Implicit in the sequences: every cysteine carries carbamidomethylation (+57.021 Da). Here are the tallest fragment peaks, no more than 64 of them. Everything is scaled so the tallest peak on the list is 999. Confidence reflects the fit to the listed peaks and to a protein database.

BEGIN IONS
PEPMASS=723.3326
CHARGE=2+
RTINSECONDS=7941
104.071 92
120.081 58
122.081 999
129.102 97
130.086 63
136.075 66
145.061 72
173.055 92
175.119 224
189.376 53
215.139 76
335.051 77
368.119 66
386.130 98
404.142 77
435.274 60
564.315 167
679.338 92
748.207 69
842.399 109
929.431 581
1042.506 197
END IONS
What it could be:
1. DGSGTVSYDEFIR [99%]
PTMs: none
Molecular formula: C62H92N16O24
Backbone bonds with an ion: 7 of 12
Residues the ladder does not order: D1-G2, S3-V6, F11-I12
Assignments: imm. F = 120.081, imm. Y = 136.075, a2 = 145.061, b2 = 173.055, y1 = 175.119, y3 = 435.274, y4 = 564.315, y5 = 679.338, y6 = 842.399, y7 = 929.431

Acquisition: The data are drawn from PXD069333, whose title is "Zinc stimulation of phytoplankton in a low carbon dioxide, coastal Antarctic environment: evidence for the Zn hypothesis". Recorded for this sample: organism: marine phytoplankton community (marine metagenome); material: seawater particulate biomass on GFF filter; setting: coastal Antarctic surface ocean, shipboard incubation; treatment: zinc. The protease here was trypsin. Instrument for these spectra: Orbitrap Fusion.